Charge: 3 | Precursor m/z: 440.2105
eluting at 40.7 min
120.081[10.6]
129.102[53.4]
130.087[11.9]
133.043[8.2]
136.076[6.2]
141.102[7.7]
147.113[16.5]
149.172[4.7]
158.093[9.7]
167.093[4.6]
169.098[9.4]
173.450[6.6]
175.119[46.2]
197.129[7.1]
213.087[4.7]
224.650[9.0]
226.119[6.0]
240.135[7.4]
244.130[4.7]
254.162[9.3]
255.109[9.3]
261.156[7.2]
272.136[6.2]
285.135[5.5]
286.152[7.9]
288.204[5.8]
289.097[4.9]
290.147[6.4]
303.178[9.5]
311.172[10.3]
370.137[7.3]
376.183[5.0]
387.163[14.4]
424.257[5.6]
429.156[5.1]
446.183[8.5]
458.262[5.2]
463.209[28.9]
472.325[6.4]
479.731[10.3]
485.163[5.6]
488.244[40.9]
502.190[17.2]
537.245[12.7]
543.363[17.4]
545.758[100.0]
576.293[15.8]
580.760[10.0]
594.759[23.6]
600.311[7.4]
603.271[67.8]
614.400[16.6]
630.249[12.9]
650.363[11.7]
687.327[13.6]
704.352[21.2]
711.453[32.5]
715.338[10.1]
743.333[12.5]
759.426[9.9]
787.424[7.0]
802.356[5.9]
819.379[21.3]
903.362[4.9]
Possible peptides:
1. LN(+0.98)DRDQLC(+57.02)QR [confident, 99%]
Mods: deamidation on N2 and carbamidomethylation on C8
Error: +0.1 ppm
Matched intensity: 57%
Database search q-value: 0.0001
Source protein: Phosphoribosylaminoimidazole-succinocarboxamide synthase (purC, Q8REV1)
Organism: Fusobacterium nucleatum
Order not shown by the fragments: none
Assigned peaks: 133.04 [Imm-C(cam)] | 158.09 [y1-NH3] | 175.12 [y1] | 272.14 [int(DR)] | 286.15 [y2-NH3] | 289.10 [int(C(+57.02)Q)] | 303.18 [y2] | 387.16 [int(N(+0.98)DR)] | 446.18 [y3-NH3] | 463.21 [y3] | 479.73 [y7-NH3²⁺] | 488.24 [y7²⁺] | 502.19 [int(N(+0.98)DRD)] | 537.25 [y8-NH3²⁺] | 545.76 [y8²⁺] | 576.29 [y4] | 594.76 [y9-NH3²⁺] | 603.27 [y9²⁺] | 687.33 [y5-NH3] | 704.35 [y5] | 715.34 [a6] | 743.33 [b6] | 802.36 [y6-NH3] | 819.38 [y6]

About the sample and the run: Taxonomy: Fusobacterium nucleatum subsp. nucleatum ATCC 23726. Experimental condition: strain: ATCC 23726; material: cells; genome: NZ_CP028109.1. The peptides come from proteins digested with trypsin. Peptides were fragmented with HCD and the spectra were recorded on Orbitrap Fusion.